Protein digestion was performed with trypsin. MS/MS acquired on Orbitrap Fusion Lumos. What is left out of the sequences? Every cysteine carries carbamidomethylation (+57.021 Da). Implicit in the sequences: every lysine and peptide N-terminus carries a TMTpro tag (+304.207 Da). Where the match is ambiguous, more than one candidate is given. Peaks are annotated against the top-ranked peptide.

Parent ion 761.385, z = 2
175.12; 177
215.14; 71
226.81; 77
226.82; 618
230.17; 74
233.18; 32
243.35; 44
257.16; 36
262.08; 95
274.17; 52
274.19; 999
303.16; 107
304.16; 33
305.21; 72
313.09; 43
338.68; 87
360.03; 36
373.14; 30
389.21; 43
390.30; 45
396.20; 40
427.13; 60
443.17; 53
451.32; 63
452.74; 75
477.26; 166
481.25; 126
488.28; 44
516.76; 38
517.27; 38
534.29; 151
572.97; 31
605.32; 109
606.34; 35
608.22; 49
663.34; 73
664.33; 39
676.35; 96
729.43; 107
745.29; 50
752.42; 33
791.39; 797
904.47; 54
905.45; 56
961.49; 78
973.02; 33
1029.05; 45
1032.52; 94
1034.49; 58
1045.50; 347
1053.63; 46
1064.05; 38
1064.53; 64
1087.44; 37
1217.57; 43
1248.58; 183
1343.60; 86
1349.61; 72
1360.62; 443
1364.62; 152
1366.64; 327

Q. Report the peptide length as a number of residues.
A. 10 residues long.

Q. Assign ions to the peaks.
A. {"y_1": 175.12, "y_2": 274.19, "y_3": 389.21, "y_4": 488.28, "y_8": 1045.50, "b_2": 477.26, "b_3": 663.34, "b_4": 791.39, "b_5": 905.45, "b_6": 1034.49, "b_8": 1248.58, "y_2-17": 257.16, "tag ion": 305.21}

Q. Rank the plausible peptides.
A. GDWQNEVN[Deamidated]VR
Chance of being right: 99%